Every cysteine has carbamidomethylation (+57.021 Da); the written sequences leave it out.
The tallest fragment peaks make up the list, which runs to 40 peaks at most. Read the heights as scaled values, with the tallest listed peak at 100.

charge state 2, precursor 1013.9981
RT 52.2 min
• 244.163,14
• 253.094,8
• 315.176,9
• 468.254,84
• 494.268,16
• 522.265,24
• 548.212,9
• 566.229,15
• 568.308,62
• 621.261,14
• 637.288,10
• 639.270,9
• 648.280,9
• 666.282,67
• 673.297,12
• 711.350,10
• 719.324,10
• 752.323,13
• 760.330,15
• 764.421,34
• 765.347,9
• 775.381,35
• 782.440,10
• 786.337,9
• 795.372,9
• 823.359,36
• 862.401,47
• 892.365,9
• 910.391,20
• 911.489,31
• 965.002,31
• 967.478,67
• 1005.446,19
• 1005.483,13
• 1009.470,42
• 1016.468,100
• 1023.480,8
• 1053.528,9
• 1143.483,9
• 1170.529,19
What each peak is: y2+ = 244.163, b4-H3PO4+ = 468.254, b4-H2O+ = 548.212, b4+ = 566.229, b6+ = 760.330, parent-H3PO4++ = 965.002, parent-NH3++ = 1005.483
Peptide: ERVT(ph)PPEGYEVVTVFPK, 60%
Measured neutral mass: 2025.982 Da

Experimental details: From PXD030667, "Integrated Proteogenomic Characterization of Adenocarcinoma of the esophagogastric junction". The sample was taken from Homo sapiens. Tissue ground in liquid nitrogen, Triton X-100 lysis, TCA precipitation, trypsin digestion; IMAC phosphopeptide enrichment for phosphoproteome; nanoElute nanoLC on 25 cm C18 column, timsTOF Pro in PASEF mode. The protease used was trypsin.